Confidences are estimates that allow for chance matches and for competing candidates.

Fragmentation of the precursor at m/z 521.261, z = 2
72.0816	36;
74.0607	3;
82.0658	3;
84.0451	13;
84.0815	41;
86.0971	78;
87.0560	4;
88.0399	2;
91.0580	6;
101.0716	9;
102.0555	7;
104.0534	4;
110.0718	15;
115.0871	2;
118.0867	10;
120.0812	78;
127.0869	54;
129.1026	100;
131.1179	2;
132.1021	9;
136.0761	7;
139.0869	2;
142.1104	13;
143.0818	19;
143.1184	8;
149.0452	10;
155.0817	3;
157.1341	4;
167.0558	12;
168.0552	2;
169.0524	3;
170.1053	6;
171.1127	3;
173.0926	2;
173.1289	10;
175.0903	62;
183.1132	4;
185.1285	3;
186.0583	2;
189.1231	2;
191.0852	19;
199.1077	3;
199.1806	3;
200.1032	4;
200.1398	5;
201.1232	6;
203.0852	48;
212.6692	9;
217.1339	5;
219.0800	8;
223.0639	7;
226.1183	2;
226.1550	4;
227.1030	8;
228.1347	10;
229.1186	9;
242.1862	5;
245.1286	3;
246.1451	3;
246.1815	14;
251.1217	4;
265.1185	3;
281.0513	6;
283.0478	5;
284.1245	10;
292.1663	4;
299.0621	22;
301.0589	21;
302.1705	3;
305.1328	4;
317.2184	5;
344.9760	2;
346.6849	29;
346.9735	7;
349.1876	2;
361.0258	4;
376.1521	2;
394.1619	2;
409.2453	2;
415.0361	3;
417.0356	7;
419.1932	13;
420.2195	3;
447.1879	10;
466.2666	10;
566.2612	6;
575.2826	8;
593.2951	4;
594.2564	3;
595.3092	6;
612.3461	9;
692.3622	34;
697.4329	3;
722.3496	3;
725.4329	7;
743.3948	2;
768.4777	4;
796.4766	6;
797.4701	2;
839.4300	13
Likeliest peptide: AMFPEGYKV
Probability correct: 99%
Other possibilities: none close
PTMs: none
Molecular formula: C49H72N10O13S
Explained intensity: 40%
Order taken from the database: A1-M2
Fragment ions: imm. V = 72.0816, imm. E-H2O = 84.0451, imm. K-NH3 = 84.0815, imm. E = 102.0555, imm. M = 104.0534, y1 = 118.0867, imm. F = 120.0812, imm. Y = 136.0761, a2 = 175.0903, b2 = 203.0852, y2 = 246.1815, int. PEG = 284.1245, y6^2+ = 346.6849, int. GYK = 349.1876, y3 = 409.2453, y7^2+ = 420.2195, int. PEGY = 447.1879, y4 = 466.2666, int. PEGYK = 575.2826, y5 = 595.3092, y6 = 692.3622, y7 = 839.4300

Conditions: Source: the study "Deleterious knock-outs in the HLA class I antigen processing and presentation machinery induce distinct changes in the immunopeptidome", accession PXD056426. Sample: Homo sapiens. Sample details: strain: HAP1; material: cultured cells; extract: HLA class I immunopeptides (W6/32 immunoprecipitation). Sample preparation did not include digestion with a protease. Mass spectrometer Q Exactive HF, fragmentation HCD.